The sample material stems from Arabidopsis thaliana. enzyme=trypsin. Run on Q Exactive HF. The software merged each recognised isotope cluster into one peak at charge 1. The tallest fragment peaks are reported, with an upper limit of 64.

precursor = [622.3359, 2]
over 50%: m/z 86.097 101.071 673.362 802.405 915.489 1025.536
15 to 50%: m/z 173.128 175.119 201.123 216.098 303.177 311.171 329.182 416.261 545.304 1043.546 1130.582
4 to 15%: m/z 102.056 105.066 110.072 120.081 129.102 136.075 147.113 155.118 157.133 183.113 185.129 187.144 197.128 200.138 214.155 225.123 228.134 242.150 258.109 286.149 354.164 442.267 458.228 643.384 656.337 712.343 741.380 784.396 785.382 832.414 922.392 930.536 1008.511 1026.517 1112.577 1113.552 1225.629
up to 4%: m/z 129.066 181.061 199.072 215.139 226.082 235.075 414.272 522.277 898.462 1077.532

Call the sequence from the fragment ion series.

For precursor m/z 622.3359 and charge 2+: neutral mass 1242.657 Da.

y series from the C-terminal end, starting value H2O + H+ (19.018):
y1 175.119: +156.101 = R
y2 303.177: +128.058 = Q
y3 416.261: +113.084 = L/I
y4 545.304: +129.043 = E
y5 673.362: +128.058 = Q
y6 802.405: +129.043 = E
y7 915.489: +113.084 = L/I
y8 1043.546: +128.057 = Q
y9 1130.582: +87.036 = S
Delta (MH+ - last y): 113.08 = L/I

b series, N-terminal residue first, counted from a proton (1.007):
b2 201.123: +200.116 = possibly L/I + S, or T + V (order not shown)
b3 329.182: +128.059 = Q
b4 442.267: +113.085 = L/I

The sequence assigned to this spectrum is LSQLEQELQR, and its computed mass is 1242.657 Da. Telling L from I takes more than these masses.

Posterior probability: 99%
Identified fragments:
802.405 → y6
915.489 → y7
101.071 → Q immonium
1025.536 → y8-H2O
673.362 → y5
86.097 → L/I immonium
311.171 → b3-H2O
329.182 → b3
175.119 → y1
1130.582 → y9
545.304 → y4
216.098 → int SQ
1043.546 → y8
303.177 → y2
416.261 → y3
173.128 → a2
201.123 → b2
1026.517 → y8-NH3
214.155 → int QL-CO
656.337 → y5-NH3
183.113 → b2-H2O
442.267 → b4
784.396 → y6-H2O
102.056 → E immonium
242.150 → int QL
1113.552 → y9-NH3
785.382 → y6-NH3
1112.577 → y9-H2O
258.109 → int EQ
286.149 → y2-NH3
414.272 → a4
898.462 → y7-NH3
522.277 → y8²⁺